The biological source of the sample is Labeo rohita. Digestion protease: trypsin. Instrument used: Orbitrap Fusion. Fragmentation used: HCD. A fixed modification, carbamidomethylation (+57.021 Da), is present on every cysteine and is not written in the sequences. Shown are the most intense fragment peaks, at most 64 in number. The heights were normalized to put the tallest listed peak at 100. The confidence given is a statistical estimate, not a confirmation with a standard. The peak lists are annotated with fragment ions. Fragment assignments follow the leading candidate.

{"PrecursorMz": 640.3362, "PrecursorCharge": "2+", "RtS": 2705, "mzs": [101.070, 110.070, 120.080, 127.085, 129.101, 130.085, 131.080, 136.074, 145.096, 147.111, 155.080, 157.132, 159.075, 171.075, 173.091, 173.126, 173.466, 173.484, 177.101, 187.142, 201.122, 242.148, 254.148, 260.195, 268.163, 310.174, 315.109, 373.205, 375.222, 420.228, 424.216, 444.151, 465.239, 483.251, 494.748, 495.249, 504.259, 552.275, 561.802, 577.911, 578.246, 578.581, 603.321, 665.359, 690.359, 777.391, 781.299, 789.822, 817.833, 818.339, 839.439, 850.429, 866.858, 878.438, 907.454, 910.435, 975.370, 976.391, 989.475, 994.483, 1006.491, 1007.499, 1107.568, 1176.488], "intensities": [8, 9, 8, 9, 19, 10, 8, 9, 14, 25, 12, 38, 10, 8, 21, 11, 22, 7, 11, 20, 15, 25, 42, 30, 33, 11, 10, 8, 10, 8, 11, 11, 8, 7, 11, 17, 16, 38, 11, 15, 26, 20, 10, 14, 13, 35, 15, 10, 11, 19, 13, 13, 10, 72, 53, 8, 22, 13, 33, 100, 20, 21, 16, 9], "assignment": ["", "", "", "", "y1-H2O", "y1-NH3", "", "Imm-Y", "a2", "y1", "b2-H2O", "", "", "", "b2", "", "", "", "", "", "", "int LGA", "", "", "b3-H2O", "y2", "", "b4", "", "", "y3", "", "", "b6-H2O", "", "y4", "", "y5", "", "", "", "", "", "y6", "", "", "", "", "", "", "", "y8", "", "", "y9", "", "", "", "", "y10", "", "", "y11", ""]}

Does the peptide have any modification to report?
No, none.

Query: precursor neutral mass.
1278.658 Da, from (m/z − 1.00728) × 2.

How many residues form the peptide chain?
It has 13 residues.

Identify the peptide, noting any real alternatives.
ATISGANLGANYK
Probability: 0.99
Next best: none found
Likely co-fragmented peptide: GTIQTSSVEDLK/2 at m/z 639.33, with 159.075 b2, 260.195 y2, 375.222 y3, 504.259 y4, 690.359 y6, 777.391 y7, 878.438 y8, 1006.491 y9